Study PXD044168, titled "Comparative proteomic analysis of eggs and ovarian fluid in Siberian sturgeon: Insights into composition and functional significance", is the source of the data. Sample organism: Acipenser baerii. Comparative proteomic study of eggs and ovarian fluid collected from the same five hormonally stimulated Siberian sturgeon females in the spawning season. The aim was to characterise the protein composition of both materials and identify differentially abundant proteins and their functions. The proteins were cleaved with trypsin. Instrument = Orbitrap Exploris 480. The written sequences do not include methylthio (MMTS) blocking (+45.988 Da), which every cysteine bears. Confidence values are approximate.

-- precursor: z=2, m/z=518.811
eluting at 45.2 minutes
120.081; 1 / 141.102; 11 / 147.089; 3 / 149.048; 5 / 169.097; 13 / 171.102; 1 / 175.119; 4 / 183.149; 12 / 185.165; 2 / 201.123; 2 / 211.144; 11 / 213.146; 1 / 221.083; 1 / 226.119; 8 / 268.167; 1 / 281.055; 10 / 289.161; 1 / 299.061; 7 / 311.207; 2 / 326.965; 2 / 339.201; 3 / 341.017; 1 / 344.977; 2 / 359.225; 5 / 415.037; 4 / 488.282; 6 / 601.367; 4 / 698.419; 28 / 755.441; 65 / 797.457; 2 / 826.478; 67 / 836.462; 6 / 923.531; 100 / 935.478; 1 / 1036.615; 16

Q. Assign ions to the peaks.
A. {"y9+": 923.531, "y8+": 826.478, "y7+": 755.441, "y6+": 698.419, "prec+": 1036.615, "PA internal": 169.097, "a2+": 183.149, "PA-CO internal": 141.102, "b2+": 211.144, "PAG internal": 226.119, "y4+": 488.282, "y5+": 601.367, "y1+": 175.119, "b4+": 339.201, "a4+": 311.207, "GPI internal": 268.167}

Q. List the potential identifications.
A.
1) LPAGPIEALR	99%

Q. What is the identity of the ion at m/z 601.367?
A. The ion y5+ gives the peak at m/z 601.367; it corresponds to the last 5 residues (IEALR), charge 1+.

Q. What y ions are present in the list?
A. y1, y4, y5, y6, y7, y8 and y9.

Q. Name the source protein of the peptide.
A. Zona pellucida sperm-binding protein 1/4 Ig-like domain-containing protein (EOD39_20657, A0A444UUY6, Acipenser ruthenus), residues 409 to 418 (other genes whose proteins hold it: 3).